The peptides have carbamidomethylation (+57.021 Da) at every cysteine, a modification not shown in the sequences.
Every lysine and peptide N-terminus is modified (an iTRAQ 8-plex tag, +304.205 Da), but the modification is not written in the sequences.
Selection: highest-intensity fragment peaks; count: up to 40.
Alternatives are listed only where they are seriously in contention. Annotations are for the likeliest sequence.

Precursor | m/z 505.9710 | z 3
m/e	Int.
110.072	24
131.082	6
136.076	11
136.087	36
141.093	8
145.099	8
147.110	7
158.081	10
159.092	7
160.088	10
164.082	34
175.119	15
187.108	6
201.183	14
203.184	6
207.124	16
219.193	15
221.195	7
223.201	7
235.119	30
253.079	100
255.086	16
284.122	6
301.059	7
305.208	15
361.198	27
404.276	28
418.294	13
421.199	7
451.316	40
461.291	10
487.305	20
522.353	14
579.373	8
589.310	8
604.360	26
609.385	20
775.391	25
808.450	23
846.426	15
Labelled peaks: [(451.316, "y1"), (522.353, "y2"), (609.385, "y3"), (418.294, "b1"), (604.360, "b3"), (808.450, "b5")]
Candidate: LADFGVSAK
Reliability: 0.99
Mods: only the fixed ones
Elemental formula: C55[13C]14H114N16[15N]2O19
Precursor error: -0.4 ppm
Backbone bonds with an ion: 6 of 8
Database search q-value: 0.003
Protein's organism: Penaeus vannamei
Precursor neutral mass: 1514.891 Da
Residues whose order the peaks leave open: A2-D3, F4-G5

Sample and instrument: The material is from Penaeus vannamei. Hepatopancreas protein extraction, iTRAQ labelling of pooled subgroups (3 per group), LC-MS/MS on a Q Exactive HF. Conditions of this sample: material: hepatopancreas; treatment: white spot syndrome virus infection; time: 12 h post infection. For digestion, trypsin was used. Measurements were performed with Q Exactive HF as the instrument.